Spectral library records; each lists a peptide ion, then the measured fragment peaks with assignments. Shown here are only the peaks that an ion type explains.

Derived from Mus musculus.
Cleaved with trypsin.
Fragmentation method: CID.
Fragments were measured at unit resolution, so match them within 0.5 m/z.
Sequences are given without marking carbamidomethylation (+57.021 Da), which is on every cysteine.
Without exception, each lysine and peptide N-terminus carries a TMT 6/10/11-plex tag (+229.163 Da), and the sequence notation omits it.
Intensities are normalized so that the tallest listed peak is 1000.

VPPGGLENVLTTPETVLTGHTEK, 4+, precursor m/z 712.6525
329.33	46 b1
547.00	1000 b9^2
603.44	252 b10^2
637.38	27 b5
654.01	207 b11^2
695.28	275 b12-H2O^2
720.65	216 y11^2
750.43	24 b6
771.54	381 y12^2
822.18	597 y13^2
878.84	984 y14^2
Conf.: 0.99

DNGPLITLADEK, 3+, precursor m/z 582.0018
376.21	223 y1
377.28	27 y1 isotope
402.63	33 y5^2
420.25	72 b6^2
453.16	40 y6^2
461.76	55 b7-H2O^2
470.81	95 b7^2
505.20	121 y2
506.16	19 y2 isotope
518.33	569 b8-H2O^2
527.31	331 b8^2
562.85	1000 b9^2
575.99	86 precursor-H2O^3
602.18	60 y3-H2O
603.03	11 y3-H2O isotope
620.31	469 y3 or b10^2
673.17	55 y4-H2O
674.11	16 y4-H2O isotope
684.77	216 b11^2
691.19	263 y4
692.30	39 y4 isotope
839.20	142 b6
840.26	22 b6 isotope
940.36	44 b7
Conf.: 0.99

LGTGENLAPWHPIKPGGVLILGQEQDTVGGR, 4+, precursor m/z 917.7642
489.25	83 y5
687.28	71 b5
703.61	441 b11^2 or b16-H2O^3
732.22	87 y7
799.78	371 y16^2
801.21	383 b6
802.27	84 b6 isotope
837.50	749 b20^3
861.29	67 y8
862.23	43 y8 isotope
875.23	1000 b21^3
895.59	799 y23^3
985.44	562 b8
986.41	294 b8 isotope
1046.31	316 y10
1159.35	110 y11
1198.70	58 b19^2
1268.48	82 b10
Conf.: 0.99

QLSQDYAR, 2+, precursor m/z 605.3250
358.08	130 b1
409.11	715 y3
471.09	62 b2
596.29	730 precursor-H2O^2
801.17	1000 b5
964.17	94 b6
Conf.: 0.90

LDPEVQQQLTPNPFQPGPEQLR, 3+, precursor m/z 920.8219
584.54	680 y10^2 or b8^2
640.70	211 b9^2
690.37	559 y12^2
691.69	598 b10^2
740.79	161 y13^2
783.22	142 b5
796.28	1000 y7
907.21	90 y8-NH3
911.26	275 b6
924.41	55 y8
973.97	173 b15-H2O^2
983.02	142 b15^2
1039.38	62 b7
1040.37	48 b7 isotope
1167.42	68 b8
1168.34	213 y10
1169.48	58 y10 isotope
1280.52	187 b9
1281.56	151 b9 isotope
1293.68	57 b21^2
1379.55	279 y12
1380.50	251 y12 isotope
1381.57	599 b10
1382.59	389 b10 isotope
1480.52	52 y13
1592.68	64 b12
1593.65	78 y14
Conf.: 0.99